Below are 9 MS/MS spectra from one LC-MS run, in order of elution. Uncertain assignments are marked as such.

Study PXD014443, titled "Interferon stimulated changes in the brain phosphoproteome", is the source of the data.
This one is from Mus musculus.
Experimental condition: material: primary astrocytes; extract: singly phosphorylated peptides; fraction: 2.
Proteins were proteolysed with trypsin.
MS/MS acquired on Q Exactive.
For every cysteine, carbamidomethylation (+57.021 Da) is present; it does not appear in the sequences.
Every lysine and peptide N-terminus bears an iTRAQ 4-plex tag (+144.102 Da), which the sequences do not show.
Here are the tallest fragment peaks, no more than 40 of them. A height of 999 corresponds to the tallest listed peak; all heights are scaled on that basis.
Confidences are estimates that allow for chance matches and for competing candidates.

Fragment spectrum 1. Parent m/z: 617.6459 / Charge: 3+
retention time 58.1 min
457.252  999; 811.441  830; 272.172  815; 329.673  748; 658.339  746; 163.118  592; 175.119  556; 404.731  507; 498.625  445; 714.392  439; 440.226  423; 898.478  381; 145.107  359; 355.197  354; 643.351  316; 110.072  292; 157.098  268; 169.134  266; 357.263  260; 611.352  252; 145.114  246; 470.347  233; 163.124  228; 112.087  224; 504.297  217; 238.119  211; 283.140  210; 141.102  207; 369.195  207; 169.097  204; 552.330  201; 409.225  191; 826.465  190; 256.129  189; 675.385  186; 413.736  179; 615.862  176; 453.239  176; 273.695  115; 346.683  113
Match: no reliable match
Observed mass: 1849.916 Da

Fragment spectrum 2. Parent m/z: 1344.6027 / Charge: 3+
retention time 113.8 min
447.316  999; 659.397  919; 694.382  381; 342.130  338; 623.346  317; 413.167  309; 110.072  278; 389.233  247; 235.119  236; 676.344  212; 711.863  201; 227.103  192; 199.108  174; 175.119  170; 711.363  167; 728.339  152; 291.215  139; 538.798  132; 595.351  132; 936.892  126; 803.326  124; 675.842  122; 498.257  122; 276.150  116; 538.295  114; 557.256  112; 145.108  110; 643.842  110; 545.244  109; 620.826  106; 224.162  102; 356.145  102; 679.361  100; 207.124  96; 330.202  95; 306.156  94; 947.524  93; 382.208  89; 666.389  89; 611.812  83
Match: no peptide assigned
Observed mass: 4030.786 Da

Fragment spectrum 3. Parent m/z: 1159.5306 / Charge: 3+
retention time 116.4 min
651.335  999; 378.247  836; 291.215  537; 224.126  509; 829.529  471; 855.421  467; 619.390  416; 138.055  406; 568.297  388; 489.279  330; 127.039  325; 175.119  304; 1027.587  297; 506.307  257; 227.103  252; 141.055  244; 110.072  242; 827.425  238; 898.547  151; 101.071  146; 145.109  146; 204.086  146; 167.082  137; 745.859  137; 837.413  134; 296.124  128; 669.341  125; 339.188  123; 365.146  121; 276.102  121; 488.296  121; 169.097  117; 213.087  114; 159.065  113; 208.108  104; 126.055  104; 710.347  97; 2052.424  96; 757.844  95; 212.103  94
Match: no reliable match
Observed mass: 3475.570 Da

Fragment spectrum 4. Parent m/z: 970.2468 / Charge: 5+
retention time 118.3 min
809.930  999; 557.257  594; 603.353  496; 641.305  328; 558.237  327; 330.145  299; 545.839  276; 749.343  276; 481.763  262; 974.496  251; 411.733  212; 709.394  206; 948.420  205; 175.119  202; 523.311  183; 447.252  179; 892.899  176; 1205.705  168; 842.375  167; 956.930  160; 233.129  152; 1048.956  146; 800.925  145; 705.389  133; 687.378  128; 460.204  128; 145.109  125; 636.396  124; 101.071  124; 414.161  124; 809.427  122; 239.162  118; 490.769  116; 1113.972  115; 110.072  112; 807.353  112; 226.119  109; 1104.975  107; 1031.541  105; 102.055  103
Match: no reliable match
Observed mass: 4846.198 Da

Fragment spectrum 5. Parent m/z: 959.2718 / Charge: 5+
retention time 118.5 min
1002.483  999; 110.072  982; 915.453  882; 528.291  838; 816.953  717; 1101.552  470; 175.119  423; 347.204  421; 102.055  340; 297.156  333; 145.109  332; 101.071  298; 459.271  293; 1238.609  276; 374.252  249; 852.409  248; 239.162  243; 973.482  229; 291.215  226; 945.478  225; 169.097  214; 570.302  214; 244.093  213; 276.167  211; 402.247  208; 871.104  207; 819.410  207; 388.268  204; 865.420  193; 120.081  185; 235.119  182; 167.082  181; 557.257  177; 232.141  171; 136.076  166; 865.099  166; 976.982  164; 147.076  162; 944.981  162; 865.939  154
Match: unknown
Observed mass: 4791.323 Da

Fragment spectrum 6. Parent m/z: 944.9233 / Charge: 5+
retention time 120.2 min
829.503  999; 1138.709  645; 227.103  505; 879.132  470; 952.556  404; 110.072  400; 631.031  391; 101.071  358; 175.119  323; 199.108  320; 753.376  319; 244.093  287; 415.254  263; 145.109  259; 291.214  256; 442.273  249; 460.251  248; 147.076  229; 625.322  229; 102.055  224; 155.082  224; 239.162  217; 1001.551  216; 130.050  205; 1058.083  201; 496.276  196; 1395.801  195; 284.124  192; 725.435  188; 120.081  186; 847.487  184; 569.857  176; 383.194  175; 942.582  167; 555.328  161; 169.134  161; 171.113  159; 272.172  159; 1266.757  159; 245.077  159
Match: unknown
Observed mass: 4719.580 Da

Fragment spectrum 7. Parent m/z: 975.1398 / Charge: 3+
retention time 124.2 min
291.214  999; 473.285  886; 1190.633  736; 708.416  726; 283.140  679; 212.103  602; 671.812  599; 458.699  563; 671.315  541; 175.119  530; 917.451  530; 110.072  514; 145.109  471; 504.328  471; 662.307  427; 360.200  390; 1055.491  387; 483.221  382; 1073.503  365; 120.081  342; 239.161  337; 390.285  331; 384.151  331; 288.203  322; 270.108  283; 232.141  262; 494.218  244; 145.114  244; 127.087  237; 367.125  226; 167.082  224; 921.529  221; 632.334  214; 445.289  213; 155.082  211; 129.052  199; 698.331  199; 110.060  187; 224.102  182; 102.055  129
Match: no reliable match
Observed mass: 2922.398 Da

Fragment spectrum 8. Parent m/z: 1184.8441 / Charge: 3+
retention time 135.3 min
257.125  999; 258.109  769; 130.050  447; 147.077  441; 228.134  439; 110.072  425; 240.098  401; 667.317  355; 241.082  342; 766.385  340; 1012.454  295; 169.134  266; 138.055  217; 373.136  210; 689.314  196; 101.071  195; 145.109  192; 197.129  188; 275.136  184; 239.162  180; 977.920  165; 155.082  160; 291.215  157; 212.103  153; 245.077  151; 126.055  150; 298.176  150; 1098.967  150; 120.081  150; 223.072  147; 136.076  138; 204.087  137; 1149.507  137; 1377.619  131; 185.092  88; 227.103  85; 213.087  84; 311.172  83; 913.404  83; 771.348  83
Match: no peptide assigned
Observed mass: 3551.510 Da

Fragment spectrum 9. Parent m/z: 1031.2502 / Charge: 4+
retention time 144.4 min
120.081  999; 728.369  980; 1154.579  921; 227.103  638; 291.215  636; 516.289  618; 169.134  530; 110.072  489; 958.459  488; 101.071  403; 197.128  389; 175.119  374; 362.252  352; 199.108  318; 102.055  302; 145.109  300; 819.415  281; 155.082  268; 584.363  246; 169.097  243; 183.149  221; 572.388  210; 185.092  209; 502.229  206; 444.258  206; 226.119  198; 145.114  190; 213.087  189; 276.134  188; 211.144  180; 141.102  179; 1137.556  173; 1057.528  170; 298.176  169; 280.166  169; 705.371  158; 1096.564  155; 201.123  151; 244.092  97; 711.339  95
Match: none found
Observed mass: 4120.972 Da